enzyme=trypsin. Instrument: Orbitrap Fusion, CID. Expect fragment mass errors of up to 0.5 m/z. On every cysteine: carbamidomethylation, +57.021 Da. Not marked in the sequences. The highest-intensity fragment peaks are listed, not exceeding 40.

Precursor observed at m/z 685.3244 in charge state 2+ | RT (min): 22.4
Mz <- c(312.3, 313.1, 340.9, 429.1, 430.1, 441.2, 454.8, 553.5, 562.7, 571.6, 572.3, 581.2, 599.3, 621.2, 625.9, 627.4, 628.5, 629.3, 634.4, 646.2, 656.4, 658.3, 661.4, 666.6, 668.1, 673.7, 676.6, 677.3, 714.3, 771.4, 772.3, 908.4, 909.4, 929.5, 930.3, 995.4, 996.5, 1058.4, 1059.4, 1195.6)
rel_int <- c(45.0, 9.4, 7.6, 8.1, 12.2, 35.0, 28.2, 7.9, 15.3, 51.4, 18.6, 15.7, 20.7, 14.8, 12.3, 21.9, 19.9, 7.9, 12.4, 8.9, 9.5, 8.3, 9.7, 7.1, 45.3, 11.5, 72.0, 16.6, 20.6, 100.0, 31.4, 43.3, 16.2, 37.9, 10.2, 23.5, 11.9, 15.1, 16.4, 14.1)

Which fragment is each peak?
{"312.3": "y2", "441.2": "y3", "627.4": "y5", "714.3": "y6", "771.4": "y7", "908.4": "y8", "454.8": "y8++", "995.4": "y9", "571.6": "y10++", "629.3": "y11++", "599.3": "b5", "656.4": "b6", "929.5": "b9", "1058.4": "b10", "1195.6": "b11", "562.7": "y10-H2O++", "581.2": "b5-H2O", "676.6": "p-H2O++", "772.3": "y7 13C", "909.4": "y8 13C", "930.3": "b9 13C", "996.5": "y9 13C"}

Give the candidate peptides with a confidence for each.
LNFSHGSADEHR [high]

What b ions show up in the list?
b5, b6, b9, b10 and b11.

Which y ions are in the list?
y2, y3, y5, y6, y7, y8, y9, y10 and y11.